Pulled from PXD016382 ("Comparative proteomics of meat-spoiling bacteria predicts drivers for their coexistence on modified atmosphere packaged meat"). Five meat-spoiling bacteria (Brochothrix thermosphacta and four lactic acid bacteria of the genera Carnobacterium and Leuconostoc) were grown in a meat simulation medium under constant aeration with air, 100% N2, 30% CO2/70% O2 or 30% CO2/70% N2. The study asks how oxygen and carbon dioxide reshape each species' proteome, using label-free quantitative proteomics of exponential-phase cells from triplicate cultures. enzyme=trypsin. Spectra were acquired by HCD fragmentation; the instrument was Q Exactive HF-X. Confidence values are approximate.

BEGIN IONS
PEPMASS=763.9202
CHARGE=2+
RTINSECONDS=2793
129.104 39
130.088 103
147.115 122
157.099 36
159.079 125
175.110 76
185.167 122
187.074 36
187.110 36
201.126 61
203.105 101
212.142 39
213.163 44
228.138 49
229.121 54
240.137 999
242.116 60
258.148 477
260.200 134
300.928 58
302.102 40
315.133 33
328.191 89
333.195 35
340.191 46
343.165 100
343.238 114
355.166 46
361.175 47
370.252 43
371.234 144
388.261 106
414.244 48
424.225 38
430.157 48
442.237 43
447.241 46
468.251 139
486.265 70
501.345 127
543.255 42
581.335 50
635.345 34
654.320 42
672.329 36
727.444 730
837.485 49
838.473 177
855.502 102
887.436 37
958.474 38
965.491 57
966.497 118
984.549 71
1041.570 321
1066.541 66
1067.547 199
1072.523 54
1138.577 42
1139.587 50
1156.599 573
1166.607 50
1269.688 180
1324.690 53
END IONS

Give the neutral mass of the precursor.
1525.826 Da = 2 × (m/z − 1.00728).

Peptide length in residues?
Peptide length = 14 residues.

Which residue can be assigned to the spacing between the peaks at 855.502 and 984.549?
Difference 129.047, in line with glutamate (E) (residue mass 129.043).

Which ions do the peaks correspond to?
[(129.104, "y1-H2O"), (130.088, "y1-NH3"), (147.115, "y1"), (159.079, "b2"), (185.167, "int. VI-CO"), (187.074, "int. GE"), (187.110, "int. SV"), (201.126, "int. ID-CO"), (213.163, "int. VI"), (229.121, "int. ID"), (240.137, "b3-H2O"), (258.148, "b3"), (260.200, "y2"), (302.102, "int. DGE"), (315.133, "int. GEQ"), (328.191, "int. VID"), (340.191, "int. PEL"), (343.238, "a4"), (355.166, "int. EQP"), (370.252, "y3-H2O"), (371.234, "b4"), (388.261, "y3"), (468.251, "b5-H2O"), (486.265, "b5"), (501.345, "y4"), (581.335, "int. PELQL"), (635.345, "y11++"), (654.320, "b7-H2O"), (672.329, "b7"), (727.444, "y6"), (838.473, "y7-NH3"), (855.502, "y7"), (984.549, "y8"), (1041.570, "y9"), (1156.599, "y10"), (1269.688, "y11")]

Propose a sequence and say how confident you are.
- ASVIDGEQPELQLK (near certain, 99%)
Probable co-eluting peptide: TTGTVTGAYNLNWK (2+, m/z 763.40): b2 203.105, y2 333.195, b4 361.175, y3 447.241, y8 965.491, y9 1066.541